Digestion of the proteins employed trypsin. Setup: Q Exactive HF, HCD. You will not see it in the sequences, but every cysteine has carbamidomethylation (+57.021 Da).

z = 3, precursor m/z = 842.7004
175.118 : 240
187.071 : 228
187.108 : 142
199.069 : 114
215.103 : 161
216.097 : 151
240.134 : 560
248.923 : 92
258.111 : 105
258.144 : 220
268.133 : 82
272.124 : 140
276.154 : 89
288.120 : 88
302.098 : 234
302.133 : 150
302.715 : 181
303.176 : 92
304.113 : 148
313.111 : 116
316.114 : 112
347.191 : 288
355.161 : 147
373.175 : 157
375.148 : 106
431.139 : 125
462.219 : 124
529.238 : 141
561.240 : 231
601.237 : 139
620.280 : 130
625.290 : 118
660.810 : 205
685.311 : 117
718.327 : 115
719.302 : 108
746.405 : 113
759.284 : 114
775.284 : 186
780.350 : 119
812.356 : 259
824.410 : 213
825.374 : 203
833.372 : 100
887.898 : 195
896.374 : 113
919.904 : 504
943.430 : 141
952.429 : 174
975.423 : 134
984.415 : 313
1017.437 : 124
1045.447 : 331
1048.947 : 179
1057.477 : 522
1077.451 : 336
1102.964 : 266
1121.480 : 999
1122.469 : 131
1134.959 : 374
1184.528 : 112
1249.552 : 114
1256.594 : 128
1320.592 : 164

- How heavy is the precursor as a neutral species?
  It is 2525.079 Da, since (m/z − 1.00728) × 3 gives that value.

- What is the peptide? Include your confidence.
  ASVDGEESQSTDAKPQEM(+15.99)SADAEK
Estimated confidence: 99%

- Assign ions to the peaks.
  187.071: internal-GE | 187.108: internal-SV | 215.103: internal-VD | 216.097: internal-SQ | 240.134: b3-H2O | 258.144: b3 | 272.124: internal-VDG | 276.154: y2 | 288.120: internal-TDA | 302.098: internal-DGE | 302.133: y6-NH3++ | 304.113: internal-STD | 316.114: internal-GEE | 347.191: y3 | 355.161: b4-H2O | 373.175: b4 | 375.148: internal-STDA | 431.139: internal-DGEE | 462.219: y4 | 529.238: y10-CH4SO++ | 561.240: y10++ | 620.280: y6 | 625.290: y11++ | 660.810: y12++ | 718.327: y13++ | 812.356: y15++ | 896.374: y8 | 919.904: y17++ | 952.429: y18-CH4SO++ | 975.423: y18-H2O++ | 984.415: y18++ | 1048.947: y19++ | 1057.477: y10-CH4SO | 1077.451: y20++ | 1102.964: y21-CH4SO++ | 1121.480: y10 | 1134.959: y21++ | 1184.528: y22++ | 1249.552: y11 | 1320.592: y12

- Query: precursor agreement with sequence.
  Calculation gives m/z 842.6977, hence an error of +3.3 ppm.

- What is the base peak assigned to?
  What appears at m/z 1121.480 is y10, namely the last 10 residues (PQEMSADAEK), charge 1+.

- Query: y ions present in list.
  y2, y3, y4, y6, y8, y10, y11, y12, y13, y15, y17, y18, y19, y20, y21 and y22.